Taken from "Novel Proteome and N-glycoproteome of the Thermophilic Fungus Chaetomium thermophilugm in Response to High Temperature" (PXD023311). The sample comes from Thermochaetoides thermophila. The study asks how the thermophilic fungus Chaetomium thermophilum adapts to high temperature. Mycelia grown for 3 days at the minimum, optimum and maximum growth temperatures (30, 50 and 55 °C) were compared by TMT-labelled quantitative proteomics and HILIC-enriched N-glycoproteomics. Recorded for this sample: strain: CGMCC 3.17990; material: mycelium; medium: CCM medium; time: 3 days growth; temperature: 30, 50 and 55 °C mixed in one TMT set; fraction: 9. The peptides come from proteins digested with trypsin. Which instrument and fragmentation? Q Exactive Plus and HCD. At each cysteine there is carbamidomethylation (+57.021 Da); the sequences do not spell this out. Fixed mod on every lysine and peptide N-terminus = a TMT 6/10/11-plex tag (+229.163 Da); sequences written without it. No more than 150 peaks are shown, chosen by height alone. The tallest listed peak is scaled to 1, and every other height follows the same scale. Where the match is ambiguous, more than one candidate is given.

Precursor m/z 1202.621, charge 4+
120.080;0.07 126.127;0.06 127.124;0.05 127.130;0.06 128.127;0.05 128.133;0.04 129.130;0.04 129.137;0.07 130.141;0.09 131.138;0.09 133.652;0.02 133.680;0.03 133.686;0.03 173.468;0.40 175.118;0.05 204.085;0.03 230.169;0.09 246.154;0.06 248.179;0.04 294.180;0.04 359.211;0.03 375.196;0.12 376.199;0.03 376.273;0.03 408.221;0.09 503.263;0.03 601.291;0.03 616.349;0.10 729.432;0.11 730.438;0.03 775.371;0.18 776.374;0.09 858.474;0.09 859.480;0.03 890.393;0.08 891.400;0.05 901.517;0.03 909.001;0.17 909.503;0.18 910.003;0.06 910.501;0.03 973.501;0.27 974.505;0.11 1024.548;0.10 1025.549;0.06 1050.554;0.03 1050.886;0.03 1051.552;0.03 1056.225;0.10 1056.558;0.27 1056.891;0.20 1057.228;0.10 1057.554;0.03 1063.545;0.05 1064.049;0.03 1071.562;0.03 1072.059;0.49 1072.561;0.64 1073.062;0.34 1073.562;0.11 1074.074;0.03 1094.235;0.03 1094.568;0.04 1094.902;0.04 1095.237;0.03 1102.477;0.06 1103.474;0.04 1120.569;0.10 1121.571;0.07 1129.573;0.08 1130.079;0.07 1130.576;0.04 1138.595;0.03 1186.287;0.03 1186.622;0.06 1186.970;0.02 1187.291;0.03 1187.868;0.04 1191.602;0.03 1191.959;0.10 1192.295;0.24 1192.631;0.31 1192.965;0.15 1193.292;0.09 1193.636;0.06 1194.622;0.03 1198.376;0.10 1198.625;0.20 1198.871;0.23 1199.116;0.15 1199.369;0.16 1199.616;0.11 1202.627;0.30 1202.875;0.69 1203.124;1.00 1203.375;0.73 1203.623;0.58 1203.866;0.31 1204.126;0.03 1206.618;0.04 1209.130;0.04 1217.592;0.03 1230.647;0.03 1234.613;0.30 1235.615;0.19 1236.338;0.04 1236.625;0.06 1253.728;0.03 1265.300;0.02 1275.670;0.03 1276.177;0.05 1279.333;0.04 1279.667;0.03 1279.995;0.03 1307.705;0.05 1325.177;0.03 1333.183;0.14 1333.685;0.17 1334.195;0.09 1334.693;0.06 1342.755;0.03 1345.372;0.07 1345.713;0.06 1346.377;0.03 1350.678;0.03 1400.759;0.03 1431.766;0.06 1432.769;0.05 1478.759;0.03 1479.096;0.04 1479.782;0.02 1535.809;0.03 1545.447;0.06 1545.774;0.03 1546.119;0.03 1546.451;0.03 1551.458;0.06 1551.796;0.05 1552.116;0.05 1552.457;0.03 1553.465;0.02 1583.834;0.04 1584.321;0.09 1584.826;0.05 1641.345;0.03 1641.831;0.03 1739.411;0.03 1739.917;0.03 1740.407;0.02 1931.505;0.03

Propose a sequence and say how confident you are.
EGSLLEDFNPPVNPPKEIDDPNDKKPDDWVDEAR
Estimated probability: 0.99

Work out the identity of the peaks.
1203.124 [prec++++ 2nd isotope] | 1203.375 [prec++++ 3rd isotope] | 1202.875 [prec++++ isotope] | 1072.561 [y(14)++ isotope] | 1072.059 [y(14)++] | 1073.062 [y(14)++ 2nd isotope] | 1192.631 [y(25)+++ 2nd isotope] | 1234.613 [b(9)] | 1202.627 [prec++++] | 973.501 [b(7)] | 1056.558 [y(21)+++ isotope] | 1192.295 [y(25)+++ isotope] | 1198.871 [prec-NH3++++ 2nd isotope] | 1056.891 [y(21)+++ 2nd isotope] | 1198.625 [prec-NH3++++ isotope] | 1235.615 [b(9) isotope] | 909.503 [y(11)++ isotope] | 775.371 [y(6)] | 909.001 [y(11)++] | 1333.685 [b(20)++ isotope] | 1192.965 [y(25)+++ 3rd isotope] | 1199.116 [prec-NH3++++ 3rd isotope] | 1333.183 [b(20)++] | 375.196 [y(3)] | 974.505 [b(7) isotope] | 1073.562 [y(14)++ 3rd isotope] | 729.432 [b(5)] | 1057.228 [y(21)+++ 3rd isotope] | 1191.959 [y(25)+++] | 1120.569 [b(8)] | 1198.376 [prec-NH3++++] | 1056.225 [y(21)+++] | 616.349 [b(4)] | 130.141 [tag reporter] | 131.138 [tag reporter] | 408.221 [int NPPV] | 1334.195 [b(20)++ 2nd isotope] | 230.169 [intact tag] | 858.474 [b(6)] | 776.374 [y(6) isotope] | 1129.573 [y(15)++] | 890.393 [y(7)] | 120.080 [immonium F] | 1130.079 [y(15)++ isotope] | 129.137 [tag reporter] | 1121.571 [b(8) isotope] | 910.003 [y(11)++ 2nd isotope] | 246.154 [y(2)] | 1236.625 [b(9) 2nd isotope] | 1334.693 [b(20)++ 3rd isotope] | 1102.477 [y(9)] | 127.130 [tag reporter] | 126.127 [tag reporter] | 891.400 [y(7) isotope] | 128.127 [tag reporter] | 1276.177 [b(19)++ isotope] | 127.124 [tag reporter] | 175.118 [y(1)] | 1063.545 [y(14)-NH3++] | 1094.902 [y(22)+++ 2nd isotope] | 294.180 [int PPV] | 1094.568 [y(22)+++ isotope] | 1130.576 [y(15)++ 2nd isotope] | 129.130 [tag reporter] | 128.133 [tag reporter] | 1583.834 [y(21)++] | 1103.474 [y(9) isotope] | 1206.618 [a(9)] | 1275.670 [b(19)++] | 1094.235 [y(22)+++] | 730.438 [b(5) isotope] | 1064.049 [y(14)-NH3++ isotope] | 376.199 [y(3) isotope] | 859.480 [b(6) isotope] | 1217.592 [b(9)-NH3] | 910.501 [y(11)++ 3rd isotope] | 359.211 [b(1)] | 1095.237 [y(22)+++ 3rd isotope] | 503.263 [b(3)]

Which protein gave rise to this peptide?
Calnexin-like protein (CTHT_0053590, G0SBH4, Chaetomium thermophilum), residues 248 to 281.